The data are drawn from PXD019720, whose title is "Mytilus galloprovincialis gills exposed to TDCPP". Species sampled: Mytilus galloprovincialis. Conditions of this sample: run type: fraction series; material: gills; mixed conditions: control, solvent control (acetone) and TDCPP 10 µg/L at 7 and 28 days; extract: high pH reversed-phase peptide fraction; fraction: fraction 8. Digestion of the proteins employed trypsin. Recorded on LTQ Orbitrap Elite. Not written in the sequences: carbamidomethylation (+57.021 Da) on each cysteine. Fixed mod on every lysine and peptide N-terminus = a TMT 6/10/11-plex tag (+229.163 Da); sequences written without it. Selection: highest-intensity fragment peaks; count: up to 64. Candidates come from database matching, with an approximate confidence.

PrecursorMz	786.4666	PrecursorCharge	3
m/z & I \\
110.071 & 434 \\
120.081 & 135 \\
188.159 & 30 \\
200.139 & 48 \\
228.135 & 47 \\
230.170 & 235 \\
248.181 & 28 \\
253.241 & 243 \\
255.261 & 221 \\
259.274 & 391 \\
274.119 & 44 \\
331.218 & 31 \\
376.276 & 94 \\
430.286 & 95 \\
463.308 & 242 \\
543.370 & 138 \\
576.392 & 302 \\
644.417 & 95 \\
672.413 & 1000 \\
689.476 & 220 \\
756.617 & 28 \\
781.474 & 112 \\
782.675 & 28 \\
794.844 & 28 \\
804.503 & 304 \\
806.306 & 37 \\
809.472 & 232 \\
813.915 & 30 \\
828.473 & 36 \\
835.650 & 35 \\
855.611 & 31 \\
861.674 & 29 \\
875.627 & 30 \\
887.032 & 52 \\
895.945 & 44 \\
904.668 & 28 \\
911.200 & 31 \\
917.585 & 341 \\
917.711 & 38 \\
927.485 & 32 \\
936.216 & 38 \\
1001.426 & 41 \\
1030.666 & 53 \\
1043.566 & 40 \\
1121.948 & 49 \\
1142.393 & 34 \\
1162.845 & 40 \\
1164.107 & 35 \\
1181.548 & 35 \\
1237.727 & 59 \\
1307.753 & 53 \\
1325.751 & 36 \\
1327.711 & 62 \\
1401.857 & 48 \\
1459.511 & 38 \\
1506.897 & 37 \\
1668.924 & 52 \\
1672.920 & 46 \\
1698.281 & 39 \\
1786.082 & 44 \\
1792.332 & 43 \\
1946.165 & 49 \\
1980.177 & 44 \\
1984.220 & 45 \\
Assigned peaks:
y1 +K: 376.276
y2 +S: 463.308
y3 +L: 576.392
y4 +I: 689.476
y5 +D: 804.503
y6 +L: 917.585
y7 +I: 1030.666
y11: 1401.857
b1 +T: 331.218
b2 +V: 430.286
b3 +L: 543.370
b4 +E: 672.413
b5 +H: 809.472
b7 +FS: 1043.566
b10 +GLN: 1327.711
b13 +ILD: 1668.924
a4: 644.417
a5: 781.474
int. LN-CO: 200.139
int. LN: 228.135
imm H: 110.071
imm F: 120.081
whole tag: 230.170
Peptide matches:
* TVLEHFSGLNILDILSK, 99%
Elemental formula: C103[13C]8H183N23[15N]2O30
Calculated mass: 2356.3772 Da
Organism: Mytilus galloprovincialis
Neutral mass: 2356.378 Da
Residues the ladder does not order: G8-N10